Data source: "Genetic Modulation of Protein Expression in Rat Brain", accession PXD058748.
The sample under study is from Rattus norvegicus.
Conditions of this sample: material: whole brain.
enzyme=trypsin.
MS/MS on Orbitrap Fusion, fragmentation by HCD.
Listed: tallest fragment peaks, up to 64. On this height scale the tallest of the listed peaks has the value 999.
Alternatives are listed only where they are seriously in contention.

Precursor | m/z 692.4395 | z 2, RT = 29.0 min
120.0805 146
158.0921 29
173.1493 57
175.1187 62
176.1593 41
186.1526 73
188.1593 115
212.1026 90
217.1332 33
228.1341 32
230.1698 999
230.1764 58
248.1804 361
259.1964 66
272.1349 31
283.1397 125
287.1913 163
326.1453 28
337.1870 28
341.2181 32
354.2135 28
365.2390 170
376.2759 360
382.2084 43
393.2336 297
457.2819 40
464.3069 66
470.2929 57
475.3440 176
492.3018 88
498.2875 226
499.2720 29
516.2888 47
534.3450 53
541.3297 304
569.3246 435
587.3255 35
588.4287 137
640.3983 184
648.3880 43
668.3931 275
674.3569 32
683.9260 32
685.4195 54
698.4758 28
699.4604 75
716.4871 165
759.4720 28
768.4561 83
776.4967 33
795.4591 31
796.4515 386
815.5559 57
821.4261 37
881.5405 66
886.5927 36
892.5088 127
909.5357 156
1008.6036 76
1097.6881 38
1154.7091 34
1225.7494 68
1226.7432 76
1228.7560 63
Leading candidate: (tmt)-GPNAVQLVK(tmt)
Match confidence: 0.99
Alternatives: none
Error: -0.5 ppm
Residues the ladder does not order: P2-N3
Interpreted peaks:
212.10 → internal PN
228.13 → internal VQ
230.17 → whole tag
259.20 → a1
283.14 → internal PNA
287.19 → b1
341.22 → internal VQL
376.28 → y1
382.21 → internal PNAV
470.29 → a3
475.34 → y2
498.29 → b3
541.33 → a4
569.32 → b4
588.43 → y3
640.40 → a5
668.39 → b5
683.93 → p-NH3++
698.48 → y4-H2O
699.46 → y4-NH3
716.49 → y4
768.46 → a6
796.45 → b6
815.56 → y5
881.54 → a7
886.59 → y6
892.51 → b7-NH3
909.54 → b7
1008.60 → b8
1097.69 → y8